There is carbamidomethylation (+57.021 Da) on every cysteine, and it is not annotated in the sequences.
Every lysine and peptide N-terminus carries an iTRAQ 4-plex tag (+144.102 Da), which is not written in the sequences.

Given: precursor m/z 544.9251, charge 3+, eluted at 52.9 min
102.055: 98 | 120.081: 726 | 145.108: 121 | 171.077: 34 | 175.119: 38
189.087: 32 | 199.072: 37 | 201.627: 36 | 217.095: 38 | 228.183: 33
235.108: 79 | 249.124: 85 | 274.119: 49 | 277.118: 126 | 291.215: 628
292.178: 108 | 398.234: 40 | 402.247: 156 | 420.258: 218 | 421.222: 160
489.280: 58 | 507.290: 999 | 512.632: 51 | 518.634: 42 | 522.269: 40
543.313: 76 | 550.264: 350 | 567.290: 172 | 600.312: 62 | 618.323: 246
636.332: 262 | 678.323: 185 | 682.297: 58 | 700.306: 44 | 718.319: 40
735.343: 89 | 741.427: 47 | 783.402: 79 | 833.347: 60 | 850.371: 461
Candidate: FEEQGDFESEK (secure)
Elemental formula: C66[13C]6H105N15[15N]2O26
Calculated mass: 1631.7559 Da
Precursor mass error: -1.5 ppm
Organism: Homo sapiens
Order not fixed by the main ion series: none
Explained peaks:
102.055: 98 [imm. E] | 120.081: 726 [imm. F] | 145.108: 121 [intact tag] | 171.077: 34 [unknown] | 175.119: 38 [unknown]
189.087: 32 [unknown] | 199.072: 37 [unknown] | 201.627: 36 [y2-H2O++] | 217.095: 38 [unknown] | 228.183: 33 [unknown]
235.108: 79 [unknown] | 249.124: 85 [int. FE-CO] | 274.119: 49 [unknown] | 277.118: 126 [int. FE] | 291.215: 628 [y1]
292.178: 108 [b1] | 398.234: 40 [unknown] | 402.247: 156 [y2-H2O] | 420.258: 218 [y2] | 421.222: 160 [b2]
489.280: 58 [y3-H2O] | 507.290: 999 [y3] | 512.632: 51 [unknown] | 518.634: 42 [unknown] | 522.269: 40 [a3]
543.313: 76 [unknown] | 550.264: 350 [b3] | 567.290: 172 [unknown] | 600.312: 62 [unknown] | 618.323: 246 [y4-H2O]
636.332: 262 [y4] | 678.323: 185 [b4] | 682.297: 58 [unknown] | 700.306: 44 [unknown] | 718.319: 40 [b5-NH3]
735.343: 89 [b5] | 741.427: 47 [unknown] | 783.402: 79 [y5] | 833.347: 60 [b6-NH3] | 850.371: 461 [b6]

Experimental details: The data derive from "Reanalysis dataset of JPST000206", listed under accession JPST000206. Sample: Homo sapiens. IMAC phosphopeptide enrichment, iTRAQ labelling (metastatic 116/117, parent 114/115), SCX fractionation, reversed-phase LC-MS/MS on LTQ Orbitrap Velos with HCD or CID fragmentation. Conditions of this sample: strain: HCT116; material: cells; extract: IMAC phosphopeptide enrichment; itraq mix: metastatic clone (116, 117) and non-metastatic parent clone (114, 115). Digestion enzyme: trypsin. Acquisition was done on LTQ Orbitrap Velos.